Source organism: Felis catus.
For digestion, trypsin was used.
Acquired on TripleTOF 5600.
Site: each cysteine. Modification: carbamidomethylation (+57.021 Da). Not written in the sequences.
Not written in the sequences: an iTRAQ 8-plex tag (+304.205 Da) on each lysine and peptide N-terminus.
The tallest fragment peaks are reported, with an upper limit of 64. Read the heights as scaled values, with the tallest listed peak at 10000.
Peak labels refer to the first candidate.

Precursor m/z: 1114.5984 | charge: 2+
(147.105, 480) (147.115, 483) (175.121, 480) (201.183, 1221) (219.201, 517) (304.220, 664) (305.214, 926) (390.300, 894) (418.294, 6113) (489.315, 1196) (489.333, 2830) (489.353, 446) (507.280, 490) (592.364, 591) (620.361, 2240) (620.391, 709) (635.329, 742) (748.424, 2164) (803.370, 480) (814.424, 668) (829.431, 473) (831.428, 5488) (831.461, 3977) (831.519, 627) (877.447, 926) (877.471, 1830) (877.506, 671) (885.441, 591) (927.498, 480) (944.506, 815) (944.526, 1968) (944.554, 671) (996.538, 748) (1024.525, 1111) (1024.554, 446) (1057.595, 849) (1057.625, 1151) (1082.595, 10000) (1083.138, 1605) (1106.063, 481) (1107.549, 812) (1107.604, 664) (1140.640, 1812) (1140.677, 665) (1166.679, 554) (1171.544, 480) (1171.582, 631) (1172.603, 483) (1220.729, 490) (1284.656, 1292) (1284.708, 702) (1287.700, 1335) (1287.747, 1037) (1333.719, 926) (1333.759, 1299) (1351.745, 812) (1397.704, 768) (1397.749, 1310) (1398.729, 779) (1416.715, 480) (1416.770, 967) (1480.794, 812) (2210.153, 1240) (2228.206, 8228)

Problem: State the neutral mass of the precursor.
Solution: 2227.182 Da, where the mass equals 2 times (m/z − 1.00728).

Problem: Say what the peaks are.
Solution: y1 (175.121); tag ion (305.214); a1 (390.300); b1 (418.294); b2 (489.333); y6 (635.329); b4 (748.424); y8-NH3 (814.424); y8 (831.461); b5 (877.471); y9-NH3 (927.498); y9 (944.526); b6 (1024.554); y10 (1057.625); prec-CH4SO(2+) (1082.595); prec-NH3(2+) (1106.063); b7 (1171.582); b8 (1284.656); b9-CH4SO (1333.759); y12 (1351.745); b9 (1397.749); y13-CH4SO (1416.770)

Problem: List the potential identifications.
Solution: {"LAMQEFM(+15.99)ILPVGAANFR": 0.99}